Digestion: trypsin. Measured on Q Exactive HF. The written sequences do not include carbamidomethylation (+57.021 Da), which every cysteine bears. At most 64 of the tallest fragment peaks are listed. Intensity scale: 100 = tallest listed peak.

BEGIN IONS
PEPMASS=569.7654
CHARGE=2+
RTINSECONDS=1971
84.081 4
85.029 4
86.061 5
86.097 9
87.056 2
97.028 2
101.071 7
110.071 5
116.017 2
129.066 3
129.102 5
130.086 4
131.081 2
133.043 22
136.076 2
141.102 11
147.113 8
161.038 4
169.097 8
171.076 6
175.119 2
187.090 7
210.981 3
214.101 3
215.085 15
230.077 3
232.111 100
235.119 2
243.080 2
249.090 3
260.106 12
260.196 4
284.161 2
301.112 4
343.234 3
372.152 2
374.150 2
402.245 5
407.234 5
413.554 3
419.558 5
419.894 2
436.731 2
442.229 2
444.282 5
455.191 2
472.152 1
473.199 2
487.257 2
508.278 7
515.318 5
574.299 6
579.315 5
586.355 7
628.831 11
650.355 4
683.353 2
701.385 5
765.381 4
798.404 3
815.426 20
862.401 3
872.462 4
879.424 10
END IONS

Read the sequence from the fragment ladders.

The 2+ precursor at m/z 569.7654 corresponds to a neutral mass of 1137.516 Da.

The y-ion series, read from the C-terminus, with a start of 19.018 (water plus a proton):
y1 147.113: +128.095 = K
y2 260.196: +113.083 = L/I
y3 407.234: +147.038 = M(+15.99)
y4 508.278: +101.044 = T
y5 579.315: +71.037 = A
y6 650.355: +71.040 = A
y7 765.381: +115.026 = D
y8 879.424: +114.043 = N
Mass difference, last y ion to MH+: 259.10 = a gap that fits C(+57.02) + V, or M + Q (order open)

b series, read from the N-terminus, starting from a proton (1.007):
b2 260.106: +259.099 = a gap that fits C(+57.02) + V, or M + Q (order open)
b3 374.150: +114.044 = N

The steps fix [gap 259.099]NDAATM[+15.9949]LK, where a mass stands for residues that they leave open. L is written for L/I.

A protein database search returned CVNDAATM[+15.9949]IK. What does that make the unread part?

259.099 Da is C[+57.0215]V, whose residues add up to 259.099.
Its calculated mass is 1137.516 Da, and the precursor gives 1137.516.

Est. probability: 99%
Labelled peaks: 232.111: a2+ | 133.043: a1+ | 815.426: y8-CH4SO+ | 260.106: b2+ | 879.424: y8+ | 86.097: imm. L/I | 147.113: y1+ | 586.355: y6-CH4SO+ | 508.278: y4+ | 407.234: y3+ | 444.282: y4-CH4SO+ | 515.318: y5-CH4SO+ | 129.102: y1-H2O+ | 579.315: y5+ | 701.385: y7-CH4SO+ | 650.355: y6+ | 260.196: y2+ | 765.381: y7+ | 84.081: imm. K-NH3 | 130.086: y1-NH3+ | 301.112: internal-NDA | 343.234: y3-CH4SO+ | 230.077: internal-ND | 249.090: internal-TM[+15.9949] | 862.401: y8-NH3+ | 374.150: b3+ | 372.152: internal-NDAA | 87.056: imm. N | 472.152: b4-NH3+